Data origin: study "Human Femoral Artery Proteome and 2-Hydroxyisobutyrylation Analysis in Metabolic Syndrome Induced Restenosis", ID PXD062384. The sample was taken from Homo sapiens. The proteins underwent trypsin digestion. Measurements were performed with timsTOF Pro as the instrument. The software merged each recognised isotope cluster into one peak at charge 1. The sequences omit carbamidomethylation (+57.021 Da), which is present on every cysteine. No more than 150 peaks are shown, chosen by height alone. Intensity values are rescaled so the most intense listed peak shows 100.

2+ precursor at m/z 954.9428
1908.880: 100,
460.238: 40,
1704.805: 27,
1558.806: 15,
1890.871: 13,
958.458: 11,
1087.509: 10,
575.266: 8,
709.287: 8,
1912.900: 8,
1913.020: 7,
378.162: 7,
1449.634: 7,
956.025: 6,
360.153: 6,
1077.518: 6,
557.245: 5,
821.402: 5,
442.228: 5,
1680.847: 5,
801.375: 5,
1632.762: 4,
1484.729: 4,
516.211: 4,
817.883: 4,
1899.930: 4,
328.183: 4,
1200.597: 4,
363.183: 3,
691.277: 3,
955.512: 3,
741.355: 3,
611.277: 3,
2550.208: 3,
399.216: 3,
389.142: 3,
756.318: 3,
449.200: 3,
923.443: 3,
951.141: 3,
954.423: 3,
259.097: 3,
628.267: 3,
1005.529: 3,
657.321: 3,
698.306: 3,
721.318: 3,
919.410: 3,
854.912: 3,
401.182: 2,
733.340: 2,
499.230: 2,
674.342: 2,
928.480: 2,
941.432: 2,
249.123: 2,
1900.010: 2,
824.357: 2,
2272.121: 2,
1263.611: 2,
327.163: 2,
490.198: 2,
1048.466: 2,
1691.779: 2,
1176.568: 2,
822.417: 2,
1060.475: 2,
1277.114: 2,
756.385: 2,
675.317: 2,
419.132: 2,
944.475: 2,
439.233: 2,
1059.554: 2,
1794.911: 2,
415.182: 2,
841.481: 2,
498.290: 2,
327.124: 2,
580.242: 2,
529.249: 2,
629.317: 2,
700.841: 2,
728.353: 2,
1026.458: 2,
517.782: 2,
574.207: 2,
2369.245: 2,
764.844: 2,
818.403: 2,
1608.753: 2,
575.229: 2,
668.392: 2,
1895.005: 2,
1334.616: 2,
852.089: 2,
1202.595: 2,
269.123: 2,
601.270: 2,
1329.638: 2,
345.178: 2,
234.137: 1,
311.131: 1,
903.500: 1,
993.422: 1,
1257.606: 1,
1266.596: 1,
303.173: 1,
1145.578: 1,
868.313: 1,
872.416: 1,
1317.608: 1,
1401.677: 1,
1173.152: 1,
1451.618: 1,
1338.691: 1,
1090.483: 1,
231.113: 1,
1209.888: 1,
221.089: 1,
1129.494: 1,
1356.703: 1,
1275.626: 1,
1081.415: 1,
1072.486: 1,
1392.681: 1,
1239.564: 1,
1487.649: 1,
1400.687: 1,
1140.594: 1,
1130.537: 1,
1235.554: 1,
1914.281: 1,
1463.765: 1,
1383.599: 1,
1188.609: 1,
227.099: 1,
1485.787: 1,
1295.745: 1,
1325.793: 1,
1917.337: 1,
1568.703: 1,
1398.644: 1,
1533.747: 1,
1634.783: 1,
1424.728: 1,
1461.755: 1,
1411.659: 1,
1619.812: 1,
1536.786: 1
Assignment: EFTMAEIEHFVDPSEK
Estimated confidence: strong, 90%
Theoretical neutral mass: 1907.8611 Da
Error: +5.2 ppm
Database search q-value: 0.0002
Protein: Glycine--tRNA ligase (GARS1, P41250)
Residues: 345-360
Neutral mass: 1907.871 Da
Order taken from the database: E1-F2, S14-K16
Fragment ions:
ion	m/z
a2	249.123
y3-18	345.178
b3-18	360.153
y3	363.183
b3	378.162
y4-18	442.228
y4	460.238
int(HFVD)	499.230
y5-18	557.245
y5	575.266
b5	580.242
y6-17	657.321
y6	674.342
b6-18	691.277
y12(2+)	700.841
b6	709.287
b13-18(2+)	764.844
y7	821.402
y8-17	941.432
y8	958.458
y9	1087.509
y10	1200.597
b10	1235.554
y11	1329.638
b11	1334.616
y12	1400.687
b12	1449.634
y14	1632.762
p	1908.880